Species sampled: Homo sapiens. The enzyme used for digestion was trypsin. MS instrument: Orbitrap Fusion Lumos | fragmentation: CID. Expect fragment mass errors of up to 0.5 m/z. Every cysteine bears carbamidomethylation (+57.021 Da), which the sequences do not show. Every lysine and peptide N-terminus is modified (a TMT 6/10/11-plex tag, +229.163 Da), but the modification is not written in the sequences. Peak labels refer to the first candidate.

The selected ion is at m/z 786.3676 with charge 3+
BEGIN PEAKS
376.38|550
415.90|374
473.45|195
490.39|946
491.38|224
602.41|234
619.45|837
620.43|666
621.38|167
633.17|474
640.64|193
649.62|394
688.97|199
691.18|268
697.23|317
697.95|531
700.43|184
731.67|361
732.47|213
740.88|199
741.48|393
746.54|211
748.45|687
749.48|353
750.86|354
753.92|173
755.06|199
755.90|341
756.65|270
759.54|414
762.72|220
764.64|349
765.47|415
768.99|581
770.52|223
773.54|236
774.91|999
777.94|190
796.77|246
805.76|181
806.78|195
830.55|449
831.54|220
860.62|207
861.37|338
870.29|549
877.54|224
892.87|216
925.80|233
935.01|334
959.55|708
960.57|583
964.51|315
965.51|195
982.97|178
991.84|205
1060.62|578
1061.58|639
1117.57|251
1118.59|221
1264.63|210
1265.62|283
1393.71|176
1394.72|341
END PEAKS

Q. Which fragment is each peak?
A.
- 376.38: y1 +K
- 490.39: y2 +N
- 619.45: y3 +E
- 748.45: y4 +E
- 877.54: y5 +E
- 964.51: y6 +S
- 649.62: y9^2 +GM[Oxidation]E
- 773.54: b5
- 959.55: b6 +W
- 1060.62: b7 +T
- 1117.57: b8 +G
- 1264.63: b9 +M[Oxidation]
- 633.17: b9^2
- 1393.71: b10 +E
- 697.23: b10^2
- 740.88: b11^2 +S
- 805.76: b12^2 +E
- 870.29: b13^2 +E
- 991.84: b15^2 +EN
- 473.45: y2-17
- 602.41: y3-17
- 491.38: y2 13C
- 749.48: y4 13C
- 965.51: y6 13C
- 1118.59: b8 13C

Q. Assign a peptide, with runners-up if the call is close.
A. LAEDDWTGM[Oxidation]ESEEENK
How sure: 99%

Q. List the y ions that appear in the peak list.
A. y1, y2, y3, y4, y5, y6 and y9.

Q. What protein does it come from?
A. Snurportin-1 (SNUPN, O95149), residues 65 to 80.